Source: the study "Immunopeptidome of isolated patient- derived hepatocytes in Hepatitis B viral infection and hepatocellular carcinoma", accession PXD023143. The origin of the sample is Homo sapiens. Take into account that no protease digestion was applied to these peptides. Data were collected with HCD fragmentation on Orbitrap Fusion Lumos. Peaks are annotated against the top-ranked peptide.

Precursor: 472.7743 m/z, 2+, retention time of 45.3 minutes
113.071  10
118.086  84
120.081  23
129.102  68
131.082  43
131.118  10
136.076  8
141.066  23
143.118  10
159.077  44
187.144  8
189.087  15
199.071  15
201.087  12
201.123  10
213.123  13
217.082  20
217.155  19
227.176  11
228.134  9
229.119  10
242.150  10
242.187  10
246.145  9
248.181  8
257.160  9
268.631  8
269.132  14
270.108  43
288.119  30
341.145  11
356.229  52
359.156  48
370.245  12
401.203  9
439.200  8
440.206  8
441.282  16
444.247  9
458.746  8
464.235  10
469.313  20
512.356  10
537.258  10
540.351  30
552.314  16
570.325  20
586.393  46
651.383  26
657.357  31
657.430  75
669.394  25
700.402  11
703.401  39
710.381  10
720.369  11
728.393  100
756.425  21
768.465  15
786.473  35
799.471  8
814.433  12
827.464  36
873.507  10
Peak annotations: 118.09: y1 +V, 217.16: y2 +V, 586.39: y6, 657.43: y7 +A, 786.47: y8 +E, 873.51: y9 +S, 159.08: b2 +AS, 288.12: b3 +E, 359.16: b4 +A, 657.36: b7 +IKG, 728.39: b8 +A, 827.46: b9 +V, 768.47: y8-18, 141.07: b2-18, 270.11: b3-18, 341.15: b4-18, 710.38: b8-18, 131.08: a2, 700.40: a8, 799.47: a9, 189.09: int. SE-28, 199.07: int. SE-18, 201.09: int. EA, 217.08: int. SE, 228.13: int. GAV, 242.19: int. IK, 257.16: int. KGA, 356.23: int. KGAV, 370.25: int. AIKG, 401.20: int. SEAI
Call: ASEAIKGAVV
Chance of being right: 99%
Mods: none
Matched intensity: 63%
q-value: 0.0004
From protein: Stress-70 protein, mitochondrial (HSPA9, P38646)
Species: Homo sapiens
Order taken from the database: I5-G7